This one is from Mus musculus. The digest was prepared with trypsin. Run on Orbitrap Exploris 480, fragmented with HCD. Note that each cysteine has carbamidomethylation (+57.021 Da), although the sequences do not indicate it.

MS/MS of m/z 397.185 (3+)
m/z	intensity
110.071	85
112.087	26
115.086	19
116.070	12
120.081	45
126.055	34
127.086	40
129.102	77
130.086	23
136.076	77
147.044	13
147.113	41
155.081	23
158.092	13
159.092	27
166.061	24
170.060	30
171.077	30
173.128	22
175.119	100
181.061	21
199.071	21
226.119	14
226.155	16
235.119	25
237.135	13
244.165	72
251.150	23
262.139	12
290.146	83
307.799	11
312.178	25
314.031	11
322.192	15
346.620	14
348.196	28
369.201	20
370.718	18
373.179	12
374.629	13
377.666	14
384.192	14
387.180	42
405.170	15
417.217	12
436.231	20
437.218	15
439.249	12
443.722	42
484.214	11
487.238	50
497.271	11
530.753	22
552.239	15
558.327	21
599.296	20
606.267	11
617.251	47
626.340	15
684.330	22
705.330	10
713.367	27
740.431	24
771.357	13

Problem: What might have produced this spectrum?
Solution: ESSLRPDDDR
Match confidence: near certain

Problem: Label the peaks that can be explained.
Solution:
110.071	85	?
112.087	26	imm R-NH3
115.086	19	?
116.070	12	?
120.081	45	?
126.055	34	?
127.086	40	?
129.102	77	?
130.086	23	?
136.076	77	?
147.044	13	?
147.113	41	?
155.081	23	?
158.092	13	y1-NH3
159.092	27	?
166.061	24	?
170.060	30	?
171.077	30	?
173.128	22	?
175.119	100	y1
181.061	21	?
199.071	21	b2-H2O
226.119	14	?
226.155	16	?
235.119	25	?
237.135	13	?
244.165	72	?
251.150	23	?
262.139	12	?
290.146	83	y2
307.799	11	?
312.178	25	?
314.031	11	?
322.192	15	?
346.620	14	?
348.196	28	?
369.201	20	?
370.718	18	?
373.179	12	?
374.629	13	?
377.666	14	?
384.192	14	b7-H2O^2
387.180	42	y6^2
405.170	15	y3
417.217	12	?
436.231	20	?
437.218	15	?
439.249	12	?
443.722	42	y7^2
484.214	11	int RPDD
487.238	50	y8^2
497.271	11	?
530.753	22	y9^2
552.239	15	?
558.327	21	?
599.296	20	?
606.267	11	?
617.251	47	y5
626.340	15	?
684.330	22	?
705.330	10	?
713.367	27	?
740.431	24	?
771.357	13	?

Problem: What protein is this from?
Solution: Eukaryotic translation initiation factor 3 subunit A (Eif3a, P23116), residues 947 to 956.